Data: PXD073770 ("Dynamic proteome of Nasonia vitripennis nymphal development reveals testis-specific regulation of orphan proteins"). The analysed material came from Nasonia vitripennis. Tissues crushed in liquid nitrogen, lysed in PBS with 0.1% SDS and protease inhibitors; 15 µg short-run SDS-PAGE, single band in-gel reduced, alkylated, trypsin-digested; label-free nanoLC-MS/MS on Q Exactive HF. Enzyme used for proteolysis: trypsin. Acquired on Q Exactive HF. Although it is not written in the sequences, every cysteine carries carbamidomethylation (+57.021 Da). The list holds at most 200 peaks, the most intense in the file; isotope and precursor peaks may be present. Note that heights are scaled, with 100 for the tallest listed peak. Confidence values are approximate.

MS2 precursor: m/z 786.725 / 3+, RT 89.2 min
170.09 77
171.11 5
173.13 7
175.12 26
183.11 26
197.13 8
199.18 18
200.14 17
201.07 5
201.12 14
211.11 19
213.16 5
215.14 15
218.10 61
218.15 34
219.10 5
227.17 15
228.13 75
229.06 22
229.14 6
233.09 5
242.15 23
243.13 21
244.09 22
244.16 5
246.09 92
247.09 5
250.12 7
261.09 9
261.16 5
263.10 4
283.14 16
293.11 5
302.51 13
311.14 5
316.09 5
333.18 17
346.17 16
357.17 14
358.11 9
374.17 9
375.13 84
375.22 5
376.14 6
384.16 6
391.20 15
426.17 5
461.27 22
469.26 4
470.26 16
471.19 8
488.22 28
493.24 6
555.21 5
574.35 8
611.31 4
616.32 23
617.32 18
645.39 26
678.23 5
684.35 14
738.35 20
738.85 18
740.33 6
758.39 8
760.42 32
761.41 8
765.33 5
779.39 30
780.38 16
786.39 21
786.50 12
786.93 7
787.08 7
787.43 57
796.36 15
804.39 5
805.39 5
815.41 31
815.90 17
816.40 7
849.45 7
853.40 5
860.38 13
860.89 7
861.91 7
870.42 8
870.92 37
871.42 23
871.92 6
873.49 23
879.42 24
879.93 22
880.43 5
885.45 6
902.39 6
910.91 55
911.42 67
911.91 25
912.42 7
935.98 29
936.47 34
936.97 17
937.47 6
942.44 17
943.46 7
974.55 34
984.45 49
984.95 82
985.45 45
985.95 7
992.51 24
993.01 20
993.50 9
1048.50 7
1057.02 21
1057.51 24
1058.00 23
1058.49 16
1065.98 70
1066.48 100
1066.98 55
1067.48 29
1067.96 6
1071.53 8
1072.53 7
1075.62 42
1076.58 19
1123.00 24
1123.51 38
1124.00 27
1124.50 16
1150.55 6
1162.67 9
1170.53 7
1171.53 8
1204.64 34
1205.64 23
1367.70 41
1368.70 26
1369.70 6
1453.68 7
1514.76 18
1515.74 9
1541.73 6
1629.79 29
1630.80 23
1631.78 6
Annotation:
mz,ion
200.14,y2-H2O+
201.12,y2-NH3+
218.10,a2+
218.15,y2+
219.10,a2+ 13C
229.06,b2-NH3+
246.09,b2+
247.09,b2+ 13C
333.18,y3+
357.17,internal LQD
358.11,b3-NH3+
374.17,internal MEL
375.13,b3+
376.14,b3+ 13C
461.27,y4+
470.26,internal LLQD
471.19,b4-NH3+
488.22,b4+
574.35,y5+
645.39,y6+
684.35,y12++
760.42,y7+
815.41,y14++
870.42,y15-H2O++
870.92,y15-NH3++
871.42,y15-NH3++ 13C
871.92,y15-NH3++ 13C2
873.49,y8+
879.42,y15++
879.93,y15++ 13C
880.43,y15++ 13C2
935.98,y16++
936.47,y16++ 13C
936.97,y16++ 13C2
937.47,y16++ 13C3
974.55,y9+
992.51,y17++
993.01,y17++ 13C
993.50,y17++ 13C2
1048.50,y18-NH3++
1057.02,y18++
1057.51,y18++ 13C
1075.62,y10+
1204.64,y11+
1205.64,y11+ 13C
1367.70,y12+
1368.70,y12+ 13C
1369.70,y12+ 13C2
1514.76,y13+
1629.79,y14+
1630.80,y14+ 13C
Top hit: NMELLQDFYETTLDALKDAK [99%]
Elemental formula: C104H164N24O36S
Monoisotopic mass: 2357.1461 Da
Explained intensity: 41%
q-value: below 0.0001
Source protein: COP9 signalosome complex subunit 2 (100120074, A0A7M7GLA0)
Position in protein: 125-144
Neutral mass: 2357.153 Da